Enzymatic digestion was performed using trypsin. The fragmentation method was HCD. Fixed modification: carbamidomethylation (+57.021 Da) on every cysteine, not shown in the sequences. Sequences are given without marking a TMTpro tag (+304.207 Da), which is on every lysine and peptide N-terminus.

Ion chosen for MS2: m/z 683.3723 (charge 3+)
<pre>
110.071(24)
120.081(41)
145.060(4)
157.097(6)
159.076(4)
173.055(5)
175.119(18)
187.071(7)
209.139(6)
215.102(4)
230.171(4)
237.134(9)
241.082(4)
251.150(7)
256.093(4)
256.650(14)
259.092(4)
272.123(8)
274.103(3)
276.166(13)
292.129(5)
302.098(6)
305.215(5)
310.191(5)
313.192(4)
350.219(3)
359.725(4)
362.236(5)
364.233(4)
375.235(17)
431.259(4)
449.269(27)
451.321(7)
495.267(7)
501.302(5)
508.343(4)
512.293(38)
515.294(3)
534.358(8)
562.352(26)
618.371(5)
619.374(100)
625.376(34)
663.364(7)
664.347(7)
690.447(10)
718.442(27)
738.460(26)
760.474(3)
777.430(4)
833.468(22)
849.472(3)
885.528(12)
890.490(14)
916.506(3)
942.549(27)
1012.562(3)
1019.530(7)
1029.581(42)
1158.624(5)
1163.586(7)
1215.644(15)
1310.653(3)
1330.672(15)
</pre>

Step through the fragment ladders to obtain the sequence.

The uncharged mass of the precursor at m/z 683.3723 (3+) is 2047.095 Da.

y ladder (C-terminus first), start = water + proton (19.018):
y1 175.119: +156.101 = R
y2 276.166: +101.047 = T
y3 375.235: +99.069 = V
y4 512.293: +137.058 = H
y5 625.376: +113.083 = L/I
y6 738.460: +113.084 = L/I
y7 885.528: +147.068 = F
y8 942.549: +57.021 = G
y9 1029.581: +87.032 = S
y10 1158.624: +129.043 = E
y11 1215.644: +57.020 = G
y12 1330.672: +115.028 = D
From the last y ion to the intact peptide (MH+): 717.43 = a gap that this step does not resolve

b series read N-terminus first; origin at a proton (1.007):
b1 362.236: +361.229 = G with the terminal +304.21
b2 449.269: +87.033 = S
b3 562.352: +113.083 = L/I
b4 619.374: +57.022 = G
b5 718.442: +99.068 = V
b6 833.468: +115.026 = D
b7 890.490: +57.022 = G
b8 1019.530: +129.040 = E
b10 1163.586: +144.056 = maybe G + S; order not shown
b11 1310.653: +147.067 = F

It matches GSLGVDGESGFLLHVTR, which is 2047.102 Da by calculation. Caveat: nothing in these steps tells L from I.

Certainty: almost certain
Peak identities: 110.071 (imm H), 120.081 (imm F), 145.060 (internal SG), 157.097 (internal GV), 159.076 (internal GE-CO), 173.055 (internal DG), 175.119 (y1), 187.071 (internal GE), 209.139 (internal HV-CO), 215.102 (internal VD), 237.134 (internal HV), 251.150 (internal LH), 256.093 (internal GES-H2O), 256.650 (y4^2+), 272.123 (internal GVD), 274.103 (internal GES), 276.166 (y2), 292.129 (internal SGF), 302.098 (internal DGE), 305.215 (whole tag), 313.192 (y5^2+), 350.219 (internal LHV), 362.236 (b1), 364.233 (internal LLH), 375.235 (y3), 431.259 (b2-H2O), 449.269 (b2), 495.267 (y4-NH3), 512.293 (y4), 515.294 (y9^2+), 534.358 (a3), 562.352 (b3), 619.374 (b4), 625.376 (y5), 690.447 (a5), 718.442 (b5), 738.460 (y6), 833.468 (b6), 885.528 (y7), 890.490 (b7), 942.549 (y8), 1012.562 (y9-NH3), 1019.530 (b8), 1029.581 (y9), 1158.624 (y10), 1163.586 (b10), 1215.644 (y11), 1310.653 (b11), 1330.672 (y12)